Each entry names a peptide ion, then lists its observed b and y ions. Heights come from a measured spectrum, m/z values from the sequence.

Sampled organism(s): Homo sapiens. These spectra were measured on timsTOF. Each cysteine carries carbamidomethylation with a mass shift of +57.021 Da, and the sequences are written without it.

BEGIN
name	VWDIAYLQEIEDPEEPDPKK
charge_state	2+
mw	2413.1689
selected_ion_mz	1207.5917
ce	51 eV
372.261,100.0 y3
584.340,25.9 y5
585.303,66.7 b5
748.366,75.3 b6
861.451,56.8 b7
939.478,53.1 y8
1118.552,58.0 b9
1183.548,43.2 y10
1475.705,85.2 b12
END

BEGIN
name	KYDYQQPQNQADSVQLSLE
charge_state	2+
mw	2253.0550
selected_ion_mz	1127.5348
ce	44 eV
348.177,75.8 y3
407.193,60.6 b3
461.261,64.6 y4
589.319,40.4 y5
688.388,56.5 y6
698.314,54.5 b5
775.420,56.5 y7
826.373,100.0 b6
1428.697,74.8 y13
1479.650,51.5 b12
1566.682,79.8 b13
1665.750,47.5 b14
END

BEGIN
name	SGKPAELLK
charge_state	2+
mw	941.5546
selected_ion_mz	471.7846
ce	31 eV
260.197,14.4 y2
273.156,3.3 b3
370.208,2.9 b4
373.281,7.3 y3
441.246,6.7 b5
502.324,17.5 y4
570.288,20.8 b6
573.361,13.0 y5
670.413,100.0 y6
683.372,15.0 b7
796.456,5.2 b8
798.508,2.3 y7
855.530,2.4 y8
END

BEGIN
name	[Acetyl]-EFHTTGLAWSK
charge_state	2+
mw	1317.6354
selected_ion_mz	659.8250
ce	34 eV
319.129,31.3 b2
420.224,25.3 y3
456.188,70.0 b3
491.261,61.3 y4
557.235,56.0 b4
604.345,47.3 y5
658.283,61.3 b5
661.367,50.0 y6
715.305,32.0 b6
762.414,47.3 y7
828.389,50.0 b7
863.462,100.0 y8
899.426,54.0 b8
1000.521,56.0 y9
1085.505,40.0 b9
END

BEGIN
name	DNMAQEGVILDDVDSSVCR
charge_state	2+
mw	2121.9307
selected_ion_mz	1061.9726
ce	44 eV
335.150,94.9 y2
361.118,33.8 b3
432.155,100.0 b4
434.218,49.0 y3
521.250,49.0 y4
560.213,49.0 b5
608.282,44.6 y5
689.256,87.3 b6
723.309,77.1 y6
746.277,49.0 b7
822.377,45.2 y7
845.346,75.8 b8
937.404,32.5 y8
958.430,50.3 b9
1052.431,29.9 y9
1071.514,34.4 b10
1165.515,86.0 y10
1186.541,41.4 b11
1278.599,30.6 y11
1301.568,36.3 b12
1377.668,33.1 y12
1434.689,66.3 y13
1563.732,21.0 y14
1691.791,38.8 y15
END

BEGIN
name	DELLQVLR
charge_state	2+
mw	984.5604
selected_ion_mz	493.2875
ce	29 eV
245.077,30.6 b2
288.203,44.8 y2
358.161,38.5 b3
387.271,4.8 y3
515.330,56.8 y4
599.304,3.8 b5
628.414,100.0 y5
741.498,52.2 y6
END

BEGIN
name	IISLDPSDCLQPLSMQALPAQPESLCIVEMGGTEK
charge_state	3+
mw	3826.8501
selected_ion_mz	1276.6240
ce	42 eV
491.246,45.8 y5
542.318,35.5 b5
726.403,78.5 b7
751.329,55.2 y7
775.365,67.3 y14^2
923.440,73.8 y17^2
979.982,100.0 y18^2
1123.512,60.8 y10
1188.566,67.3 y22^2
1242.604,71.0 b11
1293.634,62.6 y24^2
1549.724,33.6 y14
1551.734,60.8 y28^2
END

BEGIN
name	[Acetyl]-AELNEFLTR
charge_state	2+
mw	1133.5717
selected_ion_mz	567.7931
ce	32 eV
243.098,53.2 b2
356.182,52.8 b3
389.251,32.3 y3
470.225,15.7 b4
536.319,43.1 y4
599.267,19.8 b5
665.362,37.1 y5
779.405,98.0 y6
859.420,56.4 b7
892.489,100.0 y7
1021.531,21.0 y8
END

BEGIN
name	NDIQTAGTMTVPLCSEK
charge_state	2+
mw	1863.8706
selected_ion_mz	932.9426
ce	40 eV
343.161,65.8 b3
363.187,37.3 y3
572.267,35.2 b5
643.305,31.6 b6
733.355,100.0 y6
932.414,50.5 b9
933.471,21.4 y8
1064.511,40.3 y9
1165.559,50.0 y10
1222.581,12.8 y11
1394.665,43.4 y13
END

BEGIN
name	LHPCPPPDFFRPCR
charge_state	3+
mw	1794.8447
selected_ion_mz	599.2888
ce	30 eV
251.150,52.3 b2
531.247,52.3 b9^2
547.764,41.5 y8^2
596.290,38.2 y9^2
644.816,38.2 y10^2
724.832,27.4 y11^2
773.358,100.0 y12^2
END

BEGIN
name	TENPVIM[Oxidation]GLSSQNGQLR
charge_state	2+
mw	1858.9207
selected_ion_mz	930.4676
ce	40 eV
345.140,76.5 b3
473.283,49.0 y4
541.262,79.4 b5
654.346,57.9 b6
801.381,65.7 b7
802.417,96.1 y7
858.403,47.1 b8
889.449,100.0 y8
971.487,92.1 b9
1145.551,36.3 b11
1206.590,85.3 y11
1319.674,59.8 y12
END

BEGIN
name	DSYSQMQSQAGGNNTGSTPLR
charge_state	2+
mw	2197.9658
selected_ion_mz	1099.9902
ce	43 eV
385.256,100.0 y3
486.303,42.9 y4
573.336,24.0 y5
630.357,42.1 y6
712.261,33.1 b6
840.319,29.6 b7
845.448,36.1 y8
927.351,41.2 b8
959.490,29.6 y9
1016.512,31.3 y10
1055.410,18.5 b9
1073.533,24.9 y11
1126.447,27.5 b10
1144.571,27.5 y12
1183.468,26.2 b11
1272.629,23.6 y13
1359.661,13.3 y14
1487.720,28.3 y15
END

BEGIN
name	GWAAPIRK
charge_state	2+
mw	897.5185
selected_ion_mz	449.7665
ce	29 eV
244.108,19.2 b2
303.214,7.7 y2
315.145,3.6 b3
386.182,9.5 b4
416.298,9.8 y3
483.235,5.5 b5
513.351,29.1 y4
584.388,50.0 y5
596.319,5.9 b6
655.425,100.0 y6
END